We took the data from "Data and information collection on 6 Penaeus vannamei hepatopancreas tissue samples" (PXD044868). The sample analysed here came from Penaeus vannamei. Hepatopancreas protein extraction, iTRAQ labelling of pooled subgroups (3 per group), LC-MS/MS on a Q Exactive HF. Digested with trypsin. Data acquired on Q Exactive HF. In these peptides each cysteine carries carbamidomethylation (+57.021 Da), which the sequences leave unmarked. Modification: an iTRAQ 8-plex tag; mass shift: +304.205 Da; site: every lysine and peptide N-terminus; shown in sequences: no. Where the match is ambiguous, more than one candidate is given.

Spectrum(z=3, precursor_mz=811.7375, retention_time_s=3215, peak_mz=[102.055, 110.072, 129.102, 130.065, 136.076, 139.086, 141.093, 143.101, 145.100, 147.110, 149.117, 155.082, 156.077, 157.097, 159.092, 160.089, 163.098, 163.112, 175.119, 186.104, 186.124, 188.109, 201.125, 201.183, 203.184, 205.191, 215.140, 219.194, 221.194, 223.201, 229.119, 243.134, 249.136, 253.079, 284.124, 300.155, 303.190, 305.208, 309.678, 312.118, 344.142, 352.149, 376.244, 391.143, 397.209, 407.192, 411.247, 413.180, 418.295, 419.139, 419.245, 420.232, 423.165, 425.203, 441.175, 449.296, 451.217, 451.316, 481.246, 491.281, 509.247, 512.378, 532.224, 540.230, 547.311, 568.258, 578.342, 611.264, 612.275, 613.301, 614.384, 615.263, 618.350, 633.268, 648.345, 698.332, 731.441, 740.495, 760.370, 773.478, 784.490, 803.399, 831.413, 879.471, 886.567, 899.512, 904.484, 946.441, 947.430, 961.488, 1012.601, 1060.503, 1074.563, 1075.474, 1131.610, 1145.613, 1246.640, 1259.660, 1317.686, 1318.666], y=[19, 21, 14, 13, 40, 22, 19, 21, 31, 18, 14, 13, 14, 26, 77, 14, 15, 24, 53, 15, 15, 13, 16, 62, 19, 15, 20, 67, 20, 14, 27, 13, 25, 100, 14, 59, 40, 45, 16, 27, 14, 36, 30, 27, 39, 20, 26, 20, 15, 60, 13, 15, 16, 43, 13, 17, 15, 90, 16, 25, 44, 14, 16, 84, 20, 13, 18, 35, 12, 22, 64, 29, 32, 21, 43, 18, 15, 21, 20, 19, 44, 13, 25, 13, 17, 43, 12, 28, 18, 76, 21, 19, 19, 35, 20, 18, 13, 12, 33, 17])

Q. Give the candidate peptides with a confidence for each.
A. NQALDDLANVEN(+0.98)AFSDVHR, probability 98%

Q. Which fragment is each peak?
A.
175.119  y1+
411.247  y3+
613.301  y5+
760.370  y6+
831.413  y7+
946.441  y8+
1075.474  y9+
547.311  b2+
618.350  b3+
731.441  b4+
961.488  b6+
1074.563  b7+
1145.613  b8+
1259.660  b9+
509.247  y4-NH3+
102.055  E immonium
110.072  H immonium

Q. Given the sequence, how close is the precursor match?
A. The calculated m/z comes out at 811.7364, for an error of +1.3 ppm.

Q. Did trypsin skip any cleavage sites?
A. Zero missed sites.